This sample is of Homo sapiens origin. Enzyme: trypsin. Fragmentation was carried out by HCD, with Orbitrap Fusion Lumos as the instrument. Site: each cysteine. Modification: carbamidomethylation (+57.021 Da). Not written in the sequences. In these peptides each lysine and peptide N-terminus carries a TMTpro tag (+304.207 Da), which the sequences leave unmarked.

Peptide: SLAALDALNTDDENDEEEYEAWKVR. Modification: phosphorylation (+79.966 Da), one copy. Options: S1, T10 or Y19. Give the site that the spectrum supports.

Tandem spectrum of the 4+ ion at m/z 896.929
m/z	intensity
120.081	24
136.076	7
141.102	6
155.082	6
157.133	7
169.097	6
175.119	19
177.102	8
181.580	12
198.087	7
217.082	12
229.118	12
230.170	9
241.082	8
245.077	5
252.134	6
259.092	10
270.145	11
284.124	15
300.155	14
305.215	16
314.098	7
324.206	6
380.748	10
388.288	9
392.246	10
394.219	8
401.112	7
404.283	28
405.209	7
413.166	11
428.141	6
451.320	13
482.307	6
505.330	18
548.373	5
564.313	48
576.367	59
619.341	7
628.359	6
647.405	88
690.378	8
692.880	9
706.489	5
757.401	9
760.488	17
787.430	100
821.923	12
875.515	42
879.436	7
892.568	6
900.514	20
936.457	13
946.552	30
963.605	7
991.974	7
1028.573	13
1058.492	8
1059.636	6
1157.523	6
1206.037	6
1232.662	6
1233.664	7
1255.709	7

The modification is placed on T10, which gives SLAALDALNT[Phospho]DDENDEEEYEAWKVR. Evidence: b3 at 576.367, b4 at 647.405 and b6 at 875.515. Fits T10. Does not fit S1. T10 accounts for y9^2 at 757.401, y10^2 at 821.923 and y12^2 at 936.457, which Y19 cannot do.

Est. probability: 99%
Fragment assignments:
136.076 → immonium Y
175.119 → y1
217.082 → int DE-CO
229.118 → int LD
241.082 → int EE-H2O
245.077 → int DE
259.092 → int EE
300.155 → int ALD
305.215 → cleaved tag
392.246 → b1
482.307 → y5^2
505.330 → b2
548.373 → a3
576.367 → b3
628.359 → y7^2
647.405 → b4
692.880 → y8^2
706.489 → y3
757.401 → y9^2
760.488 → b5
821.923 → y10^2
875.515 → b6
879.436 → y11^2
892.568 → y4
936.457 → y12^2
946.552 → b7
963.605 → y5
991.974 → y13-H2O^2
1058.492 → y14^2
1059.636 → b8
1157.523 → y16-H3PO4^2
1255.709 → y7